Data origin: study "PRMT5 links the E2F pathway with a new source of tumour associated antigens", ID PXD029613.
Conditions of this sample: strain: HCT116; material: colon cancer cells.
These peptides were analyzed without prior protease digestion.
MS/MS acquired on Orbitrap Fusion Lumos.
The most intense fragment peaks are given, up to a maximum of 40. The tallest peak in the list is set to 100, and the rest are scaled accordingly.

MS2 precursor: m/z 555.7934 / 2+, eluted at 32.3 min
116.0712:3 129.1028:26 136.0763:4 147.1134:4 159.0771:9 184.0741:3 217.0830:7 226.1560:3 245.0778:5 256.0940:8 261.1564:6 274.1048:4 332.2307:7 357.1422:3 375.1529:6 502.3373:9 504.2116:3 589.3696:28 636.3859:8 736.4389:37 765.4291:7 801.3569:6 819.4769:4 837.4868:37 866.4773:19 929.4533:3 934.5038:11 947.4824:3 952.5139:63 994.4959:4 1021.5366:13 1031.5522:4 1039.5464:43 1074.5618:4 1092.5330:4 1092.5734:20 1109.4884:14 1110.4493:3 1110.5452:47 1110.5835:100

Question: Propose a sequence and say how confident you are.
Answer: ASDTFSGIGKK
Confidence: confident
Alternatives: n/a

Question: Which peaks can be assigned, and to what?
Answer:
| m/z | ion |
|---|---|
| 129.10 | y1-H2O |
| 147.11 | y1 |
| 159.08 | b2 |
| 217.08 | int(DT) |
| 256.09 | b3-H2O |
| 274.10 | b3 |
| 332.23 | y3 |
| 357.14 | b4-H2O |
| 375.15 | b4 |
| 502.34 | y5 |
| 504.21 | b5-H2O |
| 589.37 | y6 |
| 736.44 | y7 |
| 819.48 | y8-H2O |
| 837.49 | y8 |
| 934.50 | y9-H2O |
| 952.51 | y9 |
| 1021.54 | y10-H2O |
| 1039.55 | y10 |
| 1110.58 | precursor |

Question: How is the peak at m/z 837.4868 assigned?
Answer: The peak at m/z 837.4868 belongs to y8, i.e. the last 8 residues (TFSGIGKK), charge 1+.